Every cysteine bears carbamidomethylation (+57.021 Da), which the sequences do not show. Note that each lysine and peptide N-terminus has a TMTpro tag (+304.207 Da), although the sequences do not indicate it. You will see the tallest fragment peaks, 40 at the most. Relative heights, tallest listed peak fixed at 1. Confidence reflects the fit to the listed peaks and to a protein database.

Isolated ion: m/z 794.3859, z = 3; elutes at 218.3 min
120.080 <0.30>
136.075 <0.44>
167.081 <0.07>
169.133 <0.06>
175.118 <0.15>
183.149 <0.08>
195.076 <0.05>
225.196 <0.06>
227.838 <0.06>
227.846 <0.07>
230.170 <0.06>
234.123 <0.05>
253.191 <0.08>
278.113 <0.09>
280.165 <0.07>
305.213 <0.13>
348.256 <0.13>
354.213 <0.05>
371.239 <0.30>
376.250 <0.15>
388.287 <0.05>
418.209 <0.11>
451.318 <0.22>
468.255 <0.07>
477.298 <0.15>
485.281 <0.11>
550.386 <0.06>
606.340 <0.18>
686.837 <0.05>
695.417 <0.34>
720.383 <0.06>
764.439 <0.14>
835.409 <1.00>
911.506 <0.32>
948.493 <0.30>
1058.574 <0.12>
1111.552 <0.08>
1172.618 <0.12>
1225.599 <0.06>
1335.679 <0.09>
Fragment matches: 120.080: Imm-F | 136.075: Imm-Y | 175.118: y_1 | 278.113: int. YN | 305.213: cleaved tag | 348.256: a_1 | 354.213: y_3-NH3 | 371.239: y_3 | 376.250: b_1 | 468.255: y_4-NH3 | 477.298: b_2 | 485.281: y_4 | 606.340: b_3 | 695.417: y_6 | 720.383: b_4 | 764.439: y_7-H3PO4 | 835.409: b_5 | 911.506: y_8-H3PO4 | 948.493: b_6 | 1058.574: y_9-H3PO4 | 1111.552: b_7 | 1172.618: y_10-H3PO4 | 1225.599: b_8 | 1335.679: y_11-H3PO4
Candidate: ATENDIYNFFS[Phospho]PLNPVR (prob. 0.99)
Mods: phosphorylation on S11
Chemical formula: C99[13C]7H159N24[15N]2O34P
Calculated monoisotopic mass: 2380.1425 Da
Matched intensity: 80%

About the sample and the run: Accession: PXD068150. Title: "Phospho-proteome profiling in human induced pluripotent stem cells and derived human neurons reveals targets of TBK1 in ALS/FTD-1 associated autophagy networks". The sample originates from Homo sapiens. Sample conditions: method: TMTpro 18-plex, Orbitrap HCD MS2. The digest was prepared with trypsin. Method used for fragmentation: HCD.